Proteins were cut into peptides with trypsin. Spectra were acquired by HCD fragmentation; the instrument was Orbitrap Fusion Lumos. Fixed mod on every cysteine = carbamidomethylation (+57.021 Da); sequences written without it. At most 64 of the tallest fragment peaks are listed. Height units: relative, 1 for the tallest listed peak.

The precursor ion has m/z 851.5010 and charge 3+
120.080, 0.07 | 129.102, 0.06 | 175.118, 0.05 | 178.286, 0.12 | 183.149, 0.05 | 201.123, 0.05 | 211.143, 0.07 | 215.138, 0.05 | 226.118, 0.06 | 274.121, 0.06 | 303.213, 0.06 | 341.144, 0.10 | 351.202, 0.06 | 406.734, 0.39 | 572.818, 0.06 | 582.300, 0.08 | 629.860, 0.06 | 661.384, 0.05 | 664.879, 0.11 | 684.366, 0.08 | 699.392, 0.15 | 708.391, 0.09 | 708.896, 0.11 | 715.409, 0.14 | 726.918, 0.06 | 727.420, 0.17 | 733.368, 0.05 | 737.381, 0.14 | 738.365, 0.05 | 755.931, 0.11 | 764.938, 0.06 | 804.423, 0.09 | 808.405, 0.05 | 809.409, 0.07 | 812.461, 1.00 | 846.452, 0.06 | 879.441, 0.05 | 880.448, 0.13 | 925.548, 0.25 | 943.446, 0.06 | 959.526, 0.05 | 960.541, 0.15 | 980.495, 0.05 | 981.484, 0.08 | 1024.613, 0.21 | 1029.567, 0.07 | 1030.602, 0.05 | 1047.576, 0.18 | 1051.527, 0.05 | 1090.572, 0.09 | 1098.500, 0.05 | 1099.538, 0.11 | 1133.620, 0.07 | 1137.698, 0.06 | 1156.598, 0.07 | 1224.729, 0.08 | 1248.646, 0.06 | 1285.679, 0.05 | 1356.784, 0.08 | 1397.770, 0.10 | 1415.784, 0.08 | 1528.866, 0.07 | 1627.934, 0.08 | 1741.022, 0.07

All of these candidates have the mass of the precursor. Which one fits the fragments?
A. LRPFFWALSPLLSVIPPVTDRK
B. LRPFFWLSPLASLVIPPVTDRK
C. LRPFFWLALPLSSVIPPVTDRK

Option B: LRPFFWLSPLASLVIPPVTDRK. Matched b and y ions stand at 13 for A, 19 for B and 12 for C.

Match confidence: 0.99
Labelled peaks: 120.080 immonium F, 129.102 y(1)-H2O, 175.118 b(3)-H2O^2, 183.149 int(PL-CO), 201.123 int(LS), 211.143 int(PL), 303.213 y(2), 406.734 y(7)^2, 572.818 b(9)^2, 661.384 b(5), 664.879 b(11)^2, 699.392 b(12)-H2O^2, 708.391 b(12)^2, 708.896 b(12)^2+i, 715.409 y(6), 755.931 b(13)-H2O^2, 764.938 b(13)^2, 812.461 y(7), 925.548 y(8), 960.541 b(7), 1024.613 y(9), 1029.567 b(8)-H2O, 1047.576 b(8), 1137.698 y(10), 1224.729 y(11), 1397.770 b(12)-H2O, 1415.784 b(12), 1528.866 b(13), 1627.934 b(14), 1741.022 b(15)